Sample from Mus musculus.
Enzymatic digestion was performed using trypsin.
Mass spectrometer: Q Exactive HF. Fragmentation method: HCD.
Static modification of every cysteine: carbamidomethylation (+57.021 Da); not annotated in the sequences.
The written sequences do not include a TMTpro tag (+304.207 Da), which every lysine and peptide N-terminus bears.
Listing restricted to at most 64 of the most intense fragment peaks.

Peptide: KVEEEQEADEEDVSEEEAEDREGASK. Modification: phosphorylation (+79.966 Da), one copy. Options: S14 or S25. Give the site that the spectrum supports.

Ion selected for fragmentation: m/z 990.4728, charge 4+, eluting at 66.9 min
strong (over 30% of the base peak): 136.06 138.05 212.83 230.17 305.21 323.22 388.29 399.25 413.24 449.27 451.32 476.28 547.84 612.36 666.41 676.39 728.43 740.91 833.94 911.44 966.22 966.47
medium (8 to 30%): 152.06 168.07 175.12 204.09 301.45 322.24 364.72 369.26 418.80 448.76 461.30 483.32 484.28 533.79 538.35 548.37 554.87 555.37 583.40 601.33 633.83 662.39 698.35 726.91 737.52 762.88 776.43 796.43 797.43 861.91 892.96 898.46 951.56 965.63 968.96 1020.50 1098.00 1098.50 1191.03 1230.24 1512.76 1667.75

The peptide is KVEEEQEADEEDVS[+79.9663]EEEAEDREGASK, with the modification on S14. y6++ at 476.28, y7++ at 533.79 and y4 at 666.41 can be explained by S14 but not by S25.

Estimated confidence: probable, 90%
Ions assigned: 305.21 = whole tag, 369.26 = b1++, 418.80 = b2++, 451.32 = y1, 476.28 = y6++, 483.32 = b3++, 533.79 = y7++, 538.35 = y2, 547.84 = b4++, 612.36 = b5++, 633.83 = y9++, 666.41 = y4, 676.39 = b6++, 698.35 = y10++, 737.52 = b1, 740.91 = b7++, 762.88 = y11++, 776.43 = b8++, 833.94 = b9++, 861.91 = y13-H3PO4++, 898.46 = b10++, 911.44 = y14-H3PO4++, 951.56 = y6, 965.63 = b3, 968.96 = y15-H3PO4++, 1020.50 = b12++, 1098.00 = y17-H3PO4++, 1098.50 = y17-H3PO4++ iso1, 1191.03 = y19-H3PO4++